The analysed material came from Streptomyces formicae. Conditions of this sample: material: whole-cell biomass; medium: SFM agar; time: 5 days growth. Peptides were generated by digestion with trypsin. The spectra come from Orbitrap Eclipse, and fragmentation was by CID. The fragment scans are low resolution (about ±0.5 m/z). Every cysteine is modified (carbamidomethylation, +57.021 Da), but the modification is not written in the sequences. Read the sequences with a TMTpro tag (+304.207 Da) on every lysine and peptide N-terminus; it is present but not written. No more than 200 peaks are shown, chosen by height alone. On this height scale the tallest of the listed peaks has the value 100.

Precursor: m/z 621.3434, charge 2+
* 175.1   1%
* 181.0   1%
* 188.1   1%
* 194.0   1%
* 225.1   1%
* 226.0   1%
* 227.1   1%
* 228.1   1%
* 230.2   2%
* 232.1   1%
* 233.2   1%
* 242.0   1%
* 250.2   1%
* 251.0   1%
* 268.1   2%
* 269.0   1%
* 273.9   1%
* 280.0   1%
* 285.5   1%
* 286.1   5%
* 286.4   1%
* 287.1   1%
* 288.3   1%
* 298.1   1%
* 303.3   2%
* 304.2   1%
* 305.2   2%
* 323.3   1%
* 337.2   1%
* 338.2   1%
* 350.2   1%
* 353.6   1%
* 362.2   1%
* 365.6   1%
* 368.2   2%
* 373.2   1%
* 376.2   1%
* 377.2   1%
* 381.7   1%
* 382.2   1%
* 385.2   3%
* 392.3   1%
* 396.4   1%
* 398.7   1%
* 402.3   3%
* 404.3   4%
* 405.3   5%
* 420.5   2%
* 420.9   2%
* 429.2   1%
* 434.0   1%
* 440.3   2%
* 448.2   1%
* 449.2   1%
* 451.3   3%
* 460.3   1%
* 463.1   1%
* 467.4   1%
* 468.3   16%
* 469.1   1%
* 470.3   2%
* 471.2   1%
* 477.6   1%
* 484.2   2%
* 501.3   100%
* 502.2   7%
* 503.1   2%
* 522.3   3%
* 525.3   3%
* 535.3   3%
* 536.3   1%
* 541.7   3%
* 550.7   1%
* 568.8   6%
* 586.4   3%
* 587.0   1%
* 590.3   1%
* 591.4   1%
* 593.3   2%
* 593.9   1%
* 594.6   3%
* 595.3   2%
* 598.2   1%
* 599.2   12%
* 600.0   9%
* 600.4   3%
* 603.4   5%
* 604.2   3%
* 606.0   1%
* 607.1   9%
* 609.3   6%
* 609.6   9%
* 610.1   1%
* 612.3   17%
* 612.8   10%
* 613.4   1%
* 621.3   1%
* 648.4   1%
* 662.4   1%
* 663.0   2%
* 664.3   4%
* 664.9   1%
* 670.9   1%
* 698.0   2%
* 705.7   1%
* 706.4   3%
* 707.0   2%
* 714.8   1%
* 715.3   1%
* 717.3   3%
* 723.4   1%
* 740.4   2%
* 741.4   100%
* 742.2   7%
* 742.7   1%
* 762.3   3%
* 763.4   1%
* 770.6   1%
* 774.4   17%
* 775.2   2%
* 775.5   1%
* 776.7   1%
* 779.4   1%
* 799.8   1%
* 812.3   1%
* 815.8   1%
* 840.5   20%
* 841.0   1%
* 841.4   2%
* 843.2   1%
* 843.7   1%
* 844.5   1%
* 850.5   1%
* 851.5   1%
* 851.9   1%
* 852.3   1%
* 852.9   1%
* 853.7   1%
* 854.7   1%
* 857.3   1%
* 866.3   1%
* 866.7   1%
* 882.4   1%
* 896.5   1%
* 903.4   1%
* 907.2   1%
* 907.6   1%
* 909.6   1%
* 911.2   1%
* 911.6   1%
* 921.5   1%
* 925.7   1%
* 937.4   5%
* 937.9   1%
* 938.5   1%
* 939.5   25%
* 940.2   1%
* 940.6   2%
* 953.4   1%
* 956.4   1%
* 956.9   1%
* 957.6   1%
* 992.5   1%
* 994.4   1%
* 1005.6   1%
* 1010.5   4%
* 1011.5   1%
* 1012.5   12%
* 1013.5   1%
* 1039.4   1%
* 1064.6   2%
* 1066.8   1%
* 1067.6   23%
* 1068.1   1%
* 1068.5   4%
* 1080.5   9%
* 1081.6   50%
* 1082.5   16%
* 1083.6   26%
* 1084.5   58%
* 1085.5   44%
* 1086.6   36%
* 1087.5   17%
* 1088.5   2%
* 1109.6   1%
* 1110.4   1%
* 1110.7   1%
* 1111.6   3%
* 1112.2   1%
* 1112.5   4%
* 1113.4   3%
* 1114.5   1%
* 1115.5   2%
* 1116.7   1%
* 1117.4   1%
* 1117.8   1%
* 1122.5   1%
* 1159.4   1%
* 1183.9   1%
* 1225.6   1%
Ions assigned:
* 501.3 = y_4
* 741.4 = b_4
* 939.5 = b_6
* 1067.6 = b_7
* 840.5 = b_5
* 612.3 = precursor-H2O++
* 774.4 = y_7
* 468.3 = b_1
* 599.2 = y_5-NH3
* 502.2 = y_4 isotope
* 742.2 = b_4 isotope
* 286.1 = y_2-NH3
* 525.3 = b_2
* 385.2 = y_3-NH3
* 402.3 = y_3
* 717.3 = y_6
* 440.3 = a_1
* 775.2 = y_7 isotope
* 469.1 = b_1 isotope
What it could be:
1. YGTDVVQR 99%
Formula: C48[13C]7H89N13[15N]2O17; Error: -1.1 ppm; Share of listed intensity explained: 41%; Bonds covered: 6 of 7; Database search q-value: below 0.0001; Protein: Glycerophosphoryl diester phosphodiesterase (KY5_0934, A0A291Q2W4); Protein positions: 141-148; Species: Streptomyces formicae; Neutral mass: 1240.672 Da; Residues whose order the peaks leave open: T3-D4